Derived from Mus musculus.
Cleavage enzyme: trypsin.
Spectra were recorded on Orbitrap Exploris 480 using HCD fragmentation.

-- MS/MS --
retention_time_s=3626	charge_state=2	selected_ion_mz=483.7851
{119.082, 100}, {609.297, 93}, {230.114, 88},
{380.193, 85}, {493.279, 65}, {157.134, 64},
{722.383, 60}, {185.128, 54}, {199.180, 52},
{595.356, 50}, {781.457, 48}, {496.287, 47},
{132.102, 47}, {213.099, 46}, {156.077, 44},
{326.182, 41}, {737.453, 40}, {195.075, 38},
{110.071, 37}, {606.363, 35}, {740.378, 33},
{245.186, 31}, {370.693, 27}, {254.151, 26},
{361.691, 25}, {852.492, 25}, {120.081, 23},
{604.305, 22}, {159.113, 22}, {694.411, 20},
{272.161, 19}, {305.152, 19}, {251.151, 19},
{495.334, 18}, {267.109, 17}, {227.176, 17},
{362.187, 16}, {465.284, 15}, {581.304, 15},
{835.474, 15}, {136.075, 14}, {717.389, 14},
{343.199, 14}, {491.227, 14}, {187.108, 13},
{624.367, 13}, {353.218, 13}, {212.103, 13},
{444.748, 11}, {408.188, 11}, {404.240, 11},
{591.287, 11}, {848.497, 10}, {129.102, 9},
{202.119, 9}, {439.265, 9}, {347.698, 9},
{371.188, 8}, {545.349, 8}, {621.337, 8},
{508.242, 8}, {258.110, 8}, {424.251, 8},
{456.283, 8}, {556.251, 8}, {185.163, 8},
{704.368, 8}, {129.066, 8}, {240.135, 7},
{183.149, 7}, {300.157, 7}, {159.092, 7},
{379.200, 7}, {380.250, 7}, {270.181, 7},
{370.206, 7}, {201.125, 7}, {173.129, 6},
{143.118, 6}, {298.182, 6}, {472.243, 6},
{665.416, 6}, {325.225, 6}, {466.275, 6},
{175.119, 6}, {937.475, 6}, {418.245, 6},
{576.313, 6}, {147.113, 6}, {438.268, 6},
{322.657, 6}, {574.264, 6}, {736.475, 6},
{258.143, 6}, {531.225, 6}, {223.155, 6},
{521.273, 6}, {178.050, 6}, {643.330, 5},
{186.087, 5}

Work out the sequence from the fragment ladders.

With m/z 483.7851 and charge 2+, the precursor has a neutral mass of 965.556 Da.

y series, read from the C-terminus, beginning at water plus a proton (19.018):
y1 132.102: +113.084 = L/I
y2 245.186: +113.084 = L/I
y4 495.334: +250.148 = a gap that may be H + L/I (this step gives no order)
y5 624.367: +129.033 = E
y6 737.453: +113.086 = L/I
From the last y ion to the intact peptide (MH+): 229.11 = a gap that may be Q + T (this step gives no order)

Reading the b ions from the N-terminus, with a proton (1.007) as the start:
b2 230.114: +229.107 = a gap that may be Q + T (this step gives no order)
b3 343.199: +113.085 = L/I
b4 472.243: +129.044 = E
b5 609.297: +137.054 = H
b6 722.383: +113.086 = L/I
b7 835.474: +113.091 = L/I
Taking water and the last b ion from MH+ leaves 113.08 = L/I

From these steps alone: [229.107]LEHLLL. Each L may be isoleucine.

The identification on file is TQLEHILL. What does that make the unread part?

TQ accounts for the 229.107 gap (calc. 229.106).
Calculated mass 965.555 Da; observed 965.556 Da.

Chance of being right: 98%
Annotated peaks: 110.071 imm. H | 132.102 y(1) | 202.119 a(2) | 212.103 b(2)-H2O | 227.176 y(2)-H2O | 230.114 b(2) | 245.186 y(2) | 305.152 b(5) 2+ | 343.199 b(3) | 361.691 b(6) 2+ | 380.193 LEH internal | 418.245 b(7) 2+ | 424.251 y(7)-H2O 2+ | 472.243 b(4) | 493.279 LEHI internal | 495.334 y(4) | 581.304 a(5) | 591.287 b(5)-H2O | 606.363 y(5)-H2O | 609.297 b(5) | 624.367 y(5) | 704.368 b(6)-H2O | 722.383 b(6) | 737.453 y(6) | 835.474 b(7) | 848.497 y(7)-NH3